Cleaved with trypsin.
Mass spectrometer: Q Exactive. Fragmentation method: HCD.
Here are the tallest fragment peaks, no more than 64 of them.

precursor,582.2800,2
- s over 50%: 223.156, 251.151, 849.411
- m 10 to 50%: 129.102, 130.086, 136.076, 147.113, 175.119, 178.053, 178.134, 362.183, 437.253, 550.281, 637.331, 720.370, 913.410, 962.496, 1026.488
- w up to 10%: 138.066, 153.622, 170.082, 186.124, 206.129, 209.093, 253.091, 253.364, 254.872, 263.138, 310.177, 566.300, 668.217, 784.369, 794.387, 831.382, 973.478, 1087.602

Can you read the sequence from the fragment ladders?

The 2+ precursor ion, m/z 582.2800, has neutral mass 1162.545 Da.

In the y series, reading runs from the C-terminus and begins at water plus a proton (19.018):
y1 175.119: +156.101 = R
y3 437.253: +262.134 = tentatively V + Y, order unknown
y4 566.300: +129.047 = E
y5 637.331: +71.031 = A
y6 784.369: +147.038 = M(+15.99)
y7 913.410: +129.041 = E
y8 1026.488: +113.078 = L/I
Gap between the last y ion and the whole peptide (MH+): 137.06 = H

These steps get as far as HLEM[Oxidation]AE{262.134}R, leaving the gaps open. L is written for L/I.

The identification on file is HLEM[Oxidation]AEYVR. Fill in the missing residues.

262.134 Da is YV, whose residues add up to 262.132.
The peptide's calculated mass is 1162.544 Da.

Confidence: 0.99
Marked peaks:
136.076: immonium Y
175.119: y(1)
223.156: a(2)
251.151: b(2)
263.138: internal YV
362.183: b(3)-H2O
437.253: y(3)
550.281: precursor-CH4SO++
566.300: y(4)
637.331: y(5)
720.370: y(6)-CH4SO
784.369: y(6)
849.411: y(7)-CH4SO
913.410: y(7)
962.496: y(8)-CH4SO
1026.488: y(8)